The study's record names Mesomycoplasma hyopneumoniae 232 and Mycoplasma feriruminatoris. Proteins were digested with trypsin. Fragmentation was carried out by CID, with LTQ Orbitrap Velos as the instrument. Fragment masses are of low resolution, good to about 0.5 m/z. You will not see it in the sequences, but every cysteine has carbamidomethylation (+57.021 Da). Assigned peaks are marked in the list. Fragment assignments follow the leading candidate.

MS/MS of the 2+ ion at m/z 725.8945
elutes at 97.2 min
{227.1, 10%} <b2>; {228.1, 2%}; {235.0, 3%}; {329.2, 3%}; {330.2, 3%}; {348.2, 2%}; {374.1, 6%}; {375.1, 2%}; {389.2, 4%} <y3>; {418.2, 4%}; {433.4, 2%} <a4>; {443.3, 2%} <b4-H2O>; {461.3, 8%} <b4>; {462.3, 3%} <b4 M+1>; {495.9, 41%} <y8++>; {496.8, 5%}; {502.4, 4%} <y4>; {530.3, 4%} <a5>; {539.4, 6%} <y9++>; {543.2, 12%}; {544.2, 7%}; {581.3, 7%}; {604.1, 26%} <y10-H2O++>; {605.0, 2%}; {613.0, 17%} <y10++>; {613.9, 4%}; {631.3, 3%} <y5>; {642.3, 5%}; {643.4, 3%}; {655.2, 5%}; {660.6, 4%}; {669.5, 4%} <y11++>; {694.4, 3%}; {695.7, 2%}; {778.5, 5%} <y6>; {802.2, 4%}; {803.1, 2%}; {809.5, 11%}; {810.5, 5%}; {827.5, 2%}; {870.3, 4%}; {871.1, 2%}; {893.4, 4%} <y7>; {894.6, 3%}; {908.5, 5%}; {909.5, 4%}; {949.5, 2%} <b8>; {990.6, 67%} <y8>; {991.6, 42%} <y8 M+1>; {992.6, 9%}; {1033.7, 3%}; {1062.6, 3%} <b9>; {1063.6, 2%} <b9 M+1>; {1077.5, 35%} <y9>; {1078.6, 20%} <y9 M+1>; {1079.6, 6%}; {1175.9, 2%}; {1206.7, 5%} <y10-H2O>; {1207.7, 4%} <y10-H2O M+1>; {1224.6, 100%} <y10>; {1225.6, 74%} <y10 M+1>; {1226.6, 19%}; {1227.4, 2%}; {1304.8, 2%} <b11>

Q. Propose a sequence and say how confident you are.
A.
- IIFSPDFEILEK, 99%

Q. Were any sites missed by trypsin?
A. Zero.